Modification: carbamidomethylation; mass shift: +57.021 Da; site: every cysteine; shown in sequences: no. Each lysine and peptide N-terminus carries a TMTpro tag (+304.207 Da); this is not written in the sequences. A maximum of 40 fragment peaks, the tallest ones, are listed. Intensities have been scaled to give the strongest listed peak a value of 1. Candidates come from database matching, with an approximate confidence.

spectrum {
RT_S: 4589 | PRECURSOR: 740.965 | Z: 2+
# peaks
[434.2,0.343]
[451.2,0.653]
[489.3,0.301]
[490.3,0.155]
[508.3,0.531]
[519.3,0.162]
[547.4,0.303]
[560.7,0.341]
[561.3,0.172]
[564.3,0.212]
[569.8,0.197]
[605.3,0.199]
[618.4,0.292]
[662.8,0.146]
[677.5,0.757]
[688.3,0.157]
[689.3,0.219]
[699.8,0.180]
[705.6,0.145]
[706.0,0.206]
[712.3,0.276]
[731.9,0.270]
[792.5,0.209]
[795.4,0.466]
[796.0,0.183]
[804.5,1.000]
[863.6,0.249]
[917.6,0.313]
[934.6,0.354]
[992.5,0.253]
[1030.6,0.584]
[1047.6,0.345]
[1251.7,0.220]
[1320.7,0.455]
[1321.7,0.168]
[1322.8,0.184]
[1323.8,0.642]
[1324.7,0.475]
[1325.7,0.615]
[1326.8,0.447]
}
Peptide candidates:
- EIAADLIK | high
Mods: only the fixed ones | Molecular formula: C55[13C]14H119N11[15N]4O19 | Cleavages seen: 7 of 7 | Organism: Streptomyces formicae | Measured neutral mass: 1479.915 Da | Order taken from the database: none
Fragment annotation: 434.2 [b1], 451.2 [y1], 519.3 [a2], 547.4 [b2], 564.3 [y2], 618.4 [b3], 677.5 [y3], 689.3 [b4], 731.9 [precursor-H2O++], 792.5 [y4], 804.5 [b5], 863.6 [y5], 917.6 [b6], 934.6 [y6], 1030.6 [b7], 1047.6 [y7]

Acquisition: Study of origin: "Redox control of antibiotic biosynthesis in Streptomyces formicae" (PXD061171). Sample species: Streptomyces formicae. Experimental condition: material: whole-cell biomass; medium: SFM agar; time: 5 days growth. The proteins were cleaved with trypsin. MS instrument: Orbitrap Eclipse | fragmentation: CID. Expect fragment mass errors of up to 0.5 m/z.